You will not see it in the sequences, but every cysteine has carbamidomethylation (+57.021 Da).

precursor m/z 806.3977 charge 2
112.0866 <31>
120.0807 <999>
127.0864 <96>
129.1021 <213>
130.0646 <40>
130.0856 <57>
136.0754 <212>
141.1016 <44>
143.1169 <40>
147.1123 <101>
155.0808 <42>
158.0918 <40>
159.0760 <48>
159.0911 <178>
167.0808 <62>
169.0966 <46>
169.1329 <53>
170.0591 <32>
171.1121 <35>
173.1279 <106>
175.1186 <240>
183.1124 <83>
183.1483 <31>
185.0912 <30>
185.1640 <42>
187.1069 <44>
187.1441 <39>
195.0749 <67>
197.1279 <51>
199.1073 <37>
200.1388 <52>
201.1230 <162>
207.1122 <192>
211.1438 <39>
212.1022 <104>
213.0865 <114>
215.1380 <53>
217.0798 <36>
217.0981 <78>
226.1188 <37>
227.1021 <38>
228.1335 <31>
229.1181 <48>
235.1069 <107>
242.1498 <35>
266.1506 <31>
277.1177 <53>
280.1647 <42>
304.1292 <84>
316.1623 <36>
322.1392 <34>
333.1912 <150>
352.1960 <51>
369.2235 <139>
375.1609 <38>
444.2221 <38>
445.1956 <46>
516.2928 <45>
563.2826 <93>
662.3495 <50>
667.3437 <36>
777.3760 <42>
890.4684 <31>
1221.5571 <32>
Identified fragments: immonium F at 120.0807 | y1-18 at 129.1021 | y1-17 at 130.0856 | y1 at 147.1123 | immonium W at 159.0911 | a2 at 173.1279 | b2-18 at 183.1124 | b2 at 201.1230 | int. SFS-18 at 304.1292 | y2-17 at 316.1623 | int. SFS at 322.1392 | y2 at 333.1912 | y3-18 at 444.2221 | int. TDID at 445.1956 | y4 at 563.2826 | y5 at 662.3495 | y6 at 777.3760 | y7 at 890.4684
Peptide candidates:
1. ISFSATDIDVTEWK, 0.99
Mods: none | Monoisotopic mass: 1610.7828 Da | Precursor error: -1.2 ppm | Explained intensity: 47% | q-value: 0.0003 | Precursor neutral mass: 1610.781 Da

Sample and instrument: Cleaved with trypsin. Peptides were fragmented with HCD.